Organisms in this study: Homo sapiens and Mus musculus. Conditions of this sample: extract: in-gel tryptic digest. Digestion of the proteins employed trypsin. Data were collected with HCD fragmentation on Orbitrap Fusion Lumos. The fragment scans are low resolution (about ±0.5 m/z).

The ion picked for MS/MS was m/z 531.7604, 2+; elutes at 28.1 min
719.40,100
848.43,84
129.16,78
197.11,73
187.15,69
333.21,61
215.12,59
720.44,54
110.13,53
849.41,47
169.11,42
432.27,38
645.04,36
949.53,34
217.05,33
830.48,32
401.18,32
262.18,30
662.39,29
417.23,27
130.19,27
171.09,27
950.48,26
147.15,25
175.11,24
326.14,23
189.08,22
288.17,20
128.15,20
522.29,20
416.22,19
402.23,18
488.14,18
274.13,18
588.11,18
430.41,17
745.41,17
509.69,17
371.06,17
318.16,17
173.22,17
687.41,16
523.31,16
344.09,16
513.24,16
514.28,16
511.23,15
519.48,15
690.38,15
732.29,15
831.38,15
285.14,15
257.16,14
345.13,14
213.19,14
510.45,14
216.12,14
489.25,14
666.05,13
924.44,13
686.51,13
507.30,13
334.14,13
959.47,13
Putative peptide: (+42.01)-ATEGMVVADK (more likely than not)
Measured neutral mass: 1061.506 Da
Matched peaks:
- y1-H2O, 129.16
- y1, 147.15
- a2, 187.15
- b2-H2O, 197.11
- b2, 215.12
- y2, 262.18
- b3-H2O, 326.14
- y3, 333.21
- b3, 344.09
- b4, 401.18
- y4, 432.27
- y6, 662.39
- y7, 719.40
- y7 isotope, 720.44
- y8, 848.43
- y8 isotope, 849.41
- y9, 949.53
- y9 isotope, 950.48